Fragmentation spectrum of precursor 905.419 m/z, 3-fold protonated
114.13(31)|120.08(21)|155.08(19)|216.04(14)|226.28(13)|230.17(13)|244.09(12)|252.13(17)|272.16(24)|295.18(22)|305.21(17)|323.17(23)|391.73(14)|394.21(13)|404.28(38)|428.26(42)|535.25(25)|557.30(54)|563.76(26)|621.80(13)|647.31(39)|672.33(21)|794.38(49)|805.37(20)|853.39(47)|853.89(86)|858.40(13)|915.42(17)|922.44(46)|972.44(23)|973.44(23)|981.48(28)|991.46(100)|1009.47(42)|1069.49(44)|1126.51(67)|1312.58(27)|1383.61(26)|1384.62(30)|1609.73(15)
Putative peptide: [TMTpro]-VY[Phospho]FQSPPGAAGEGPGGADDEGPVR (prob. 0.99)
Bond coverage: 15 of 23 | Protein: Protein phosphatase 1 regulatory subunit 14B (PPP1R14B, Q96C90) | Measured neutral mass: 2713.235 Da | Residues whose order the peaks leave open: P6-A9, G11-E12, A17-D18, G21-R24
Peak assignments:
120.08 imm F
155.08 internal PG
216.04 imm Y(ph)
244.09 internal GEG
252.13 internal PPG
305.21 intact tag
323.17 internal PPGA
394.21 internal PPGAA
404.28 b1
428.26 y4
535.25 y11++
557.30 y5
563.76 y12++
647.31 b2
672.33 y6
794.38 b3
853.39 y19++
853.89 y19++ isotope
858.40 y8
915.42 y9
922.44 b4
972.44 y10
973.44 y10 isotope
981.48 a5
991.46 b5-H2O
1009.47 b5
1069.49 y11
1126.51 y12
1312.58 y14
1383.61 y15
1384.62 y15 isotope

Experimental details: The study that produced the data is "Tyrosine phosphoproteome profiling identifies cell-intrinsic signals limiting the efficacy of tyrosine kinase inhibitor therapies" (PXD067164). The biological material was derived from Homo sapiens. Conditions of this sample: material: cultured cancer cells; medium: RPMI-1640 with 10% FBS; extract: phosphotyrosine peptide immunoprecipitation then Fe-NTA enrichment. The peptides come from proteins digested with trypsin. Mass spectrometer Orbitrap Exploris 480, fragmentation HCD.